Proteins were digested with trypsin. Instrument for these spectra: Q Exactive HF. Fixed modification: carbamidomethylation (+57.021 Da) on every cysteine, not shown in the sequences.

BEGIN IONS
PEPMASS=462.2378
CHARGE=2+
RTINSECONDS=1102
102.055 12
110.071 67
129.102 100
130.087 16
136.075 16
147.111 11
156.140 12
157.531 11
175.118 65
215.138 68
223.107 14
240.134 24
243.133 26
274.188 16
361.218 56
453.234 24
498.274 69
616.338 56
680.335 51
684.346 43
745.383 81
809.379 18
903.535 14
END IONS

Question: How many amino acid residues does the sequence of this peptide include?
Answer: It contains 8 residues.

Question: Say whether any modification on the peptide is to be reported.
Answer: Yes. Modification(s): cyclisation to pyroglutamate on the N-terminus.

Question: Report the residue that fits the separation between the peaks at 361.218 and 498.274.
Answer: A residue mass of 137.059, that of histidine (H), matches the observed gap of 137.056.

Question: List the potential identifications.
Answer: [-17.0265]-QKGEHSVR
Match confidence: very high

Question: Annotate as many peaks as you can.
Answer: 498.274 is y4, 110.071 is Imm-H, 175.118 is y1, 361.218 is y3, 684.346 is y6, 453.234 is precursor-H2O 2+, 240.134 is b2, 274.188 is y2, 223.107 is b2-NH3, 102.055 is Imm-E

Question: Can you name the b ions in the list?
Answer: b2.

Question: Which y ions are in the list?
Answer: y1, y2, y3, y4 and y6.

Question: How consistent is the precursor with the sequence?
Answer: Calculated m/z 462.2383 implies an error of -1.1 ppm.